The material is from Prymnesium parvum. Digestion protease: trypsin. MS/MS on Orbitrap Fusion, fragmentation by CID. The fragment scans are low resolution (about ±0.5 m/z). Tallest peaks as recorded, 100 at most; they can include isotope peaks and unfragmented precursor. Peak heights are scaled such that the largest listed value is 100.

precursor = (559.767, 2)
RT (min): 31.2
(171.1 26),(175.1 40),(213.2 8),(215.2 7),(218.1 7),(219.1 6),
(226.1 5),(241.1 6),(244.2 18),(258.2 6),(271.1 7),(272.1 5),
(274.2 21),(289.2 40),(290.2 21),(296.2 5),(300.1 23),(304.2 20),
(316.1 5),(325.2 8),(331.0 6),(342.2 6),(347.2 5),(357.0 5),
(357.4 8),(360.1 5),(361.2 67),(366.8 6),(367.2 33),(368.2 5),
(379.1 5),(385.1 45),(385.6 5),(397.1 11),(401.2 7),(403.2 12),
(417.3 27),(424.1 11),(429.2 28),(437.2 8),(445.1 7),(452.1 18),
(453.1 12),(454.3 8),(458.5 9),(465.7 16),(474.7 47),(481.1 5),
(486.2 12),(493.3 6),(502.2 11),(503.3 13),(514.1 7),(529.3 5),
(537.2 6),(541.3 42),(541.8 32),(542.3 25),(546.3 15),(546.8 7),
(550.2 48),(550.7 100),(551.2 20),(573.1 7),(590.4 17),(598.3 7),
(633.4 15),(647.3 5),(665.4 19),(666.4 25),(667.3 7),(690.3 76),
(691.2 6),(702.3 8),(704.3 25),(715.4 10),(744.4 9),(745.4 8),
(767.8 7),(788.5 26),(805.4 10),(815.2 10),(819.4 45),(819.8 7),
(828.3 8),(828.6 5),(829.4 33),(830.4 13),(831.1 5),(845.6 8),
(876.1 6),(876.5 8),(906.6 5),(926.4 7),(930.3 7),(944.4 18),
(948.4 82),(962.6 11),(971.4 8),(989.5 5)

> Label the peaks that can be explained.
550.7 precursor-H2O++
948.4 y8
690.3 y6
474.7 y8++
819.4 y7
175.1 y1
429.2 b4
417.3 y3
171.1 b2
300.1 b3
304.2 y2
944.4 b9
546.3 y4
633.4 y5
486.2 b5
702.3 b7
926.4 b9-H2O
691.2 y6 isotope
529.3 y4-NH3

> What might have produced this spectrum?
AVEEGSELER
Assignment confidence: 99%

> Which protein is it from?
DnaJ homolog subfamily C member 3 (AB1Y20_003470, A0AB34JEB1), residues 255 to 264 (other genes whose proteins hold it: 1).